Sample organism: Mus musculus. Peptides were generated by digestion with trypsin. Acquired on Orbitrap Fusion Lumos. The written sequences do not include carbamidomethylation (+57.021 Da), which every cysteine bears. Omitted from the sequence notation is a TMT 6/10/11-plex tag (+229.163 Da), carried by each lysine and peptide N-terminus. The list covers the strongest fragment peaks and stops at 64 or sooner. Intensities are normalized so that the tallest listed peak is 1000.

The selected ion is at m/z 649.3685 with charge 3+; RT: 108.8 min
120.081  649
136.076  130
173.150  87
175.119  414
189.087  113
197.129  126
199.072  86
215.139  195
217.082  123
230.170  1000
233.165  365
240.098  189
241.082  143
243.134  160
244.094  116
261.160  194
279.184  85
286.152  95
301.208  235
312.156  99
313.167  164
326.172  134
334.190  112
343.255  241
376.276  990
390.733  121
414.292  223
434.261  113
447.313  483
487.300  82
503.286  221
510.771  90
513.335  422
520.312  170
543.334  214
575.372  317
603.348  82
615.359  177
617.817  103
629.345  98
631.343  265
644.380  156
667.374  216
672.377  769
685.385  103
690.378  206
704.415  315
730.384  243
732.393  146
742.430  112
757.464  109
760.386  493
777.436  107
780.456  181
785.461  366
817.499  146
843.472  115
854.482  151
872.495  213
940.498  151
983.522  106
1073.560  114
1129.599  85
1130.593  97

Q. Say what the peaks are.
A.
  376.28 y1 +K
  447.31 y2 +A
  575.37 y3 +Q
  704.42 y4 +E
  817.50 y5 +L
  301.21 b1 +A
  414.29 b2 +L
  543.33 b3 +E
  672.38 b4 +E
  785.46 b5 +L
  872.50 b6 +S
  1129.60 b8 +EQ
  629.35 y9-17^2
  854.48 b6-18
  983.52 b7-18
  644.38 a4
  757.46 a5
  230.17 cleaved tag
  1130.59 b8 iso1

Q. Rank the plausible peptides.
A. ALEELSEQLEQAK [very strong, 99%]

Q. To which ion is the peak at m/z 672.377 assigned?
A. Assignment for m/z 672.377: b4, i.e. the first 4 residues (ALEE), charge 1+.